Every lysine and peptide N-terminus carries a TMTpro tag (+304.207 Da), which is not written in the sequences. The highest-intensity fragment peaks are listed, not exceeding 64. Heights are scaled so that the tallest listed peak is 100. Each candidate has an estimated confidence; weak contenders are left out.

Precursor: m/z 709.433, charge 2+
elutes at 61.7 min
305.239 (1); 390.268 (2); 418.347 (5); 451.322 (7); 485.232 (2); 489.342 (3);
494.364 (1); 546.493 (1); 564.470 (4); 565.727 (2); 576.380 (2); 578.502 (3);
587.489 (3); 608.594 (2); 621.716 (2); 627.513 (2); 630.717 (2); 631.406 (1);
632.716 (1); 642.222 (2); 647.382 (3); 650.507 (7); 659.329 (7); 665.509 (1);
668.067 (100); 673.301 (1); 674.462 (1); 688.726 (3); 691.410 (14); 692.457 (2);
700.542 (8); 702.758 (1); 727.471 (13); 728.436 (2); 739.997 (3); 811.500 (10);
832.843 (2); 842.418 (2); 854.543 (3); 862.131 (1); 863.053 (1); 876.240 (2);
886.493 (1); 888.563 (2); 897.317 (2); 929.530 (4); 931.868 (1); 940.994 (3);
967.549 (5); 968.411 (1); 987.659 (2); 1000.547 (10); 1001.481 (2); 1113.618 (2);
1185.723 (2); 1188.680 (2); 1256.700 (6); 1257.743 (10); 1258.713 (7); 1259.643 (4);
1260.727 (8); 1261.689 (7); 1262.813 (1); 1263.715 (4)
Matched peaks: 451.322 is y1; 727.471 is y3; 929.530 is y5; 1000.547 is y6; 489.342 is b2; 576.380 is b3; 691.410 is b4; 967.549 is b6
Assignment: IASDYLK - high, 99%
Modifications: only the fixed ones
Formula: C53[13C]14H110N10[15N]4O18
Matched intensity: 18%
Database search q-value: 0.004
Neutral mass: 1416.851 Da
Order not fixed by the main ion series: Y5-L6

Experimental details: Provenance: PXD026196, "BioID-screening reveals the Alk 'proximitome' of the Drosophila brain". Sample origin: Drosophila melanogaster. Conditions of this sample: material: larval brain; extract: streptavidin pull-down of biotinylated proteins. Protease used: trypsin. MS2 spectra: CID, acquired on Orbitrap Fusion Lumos.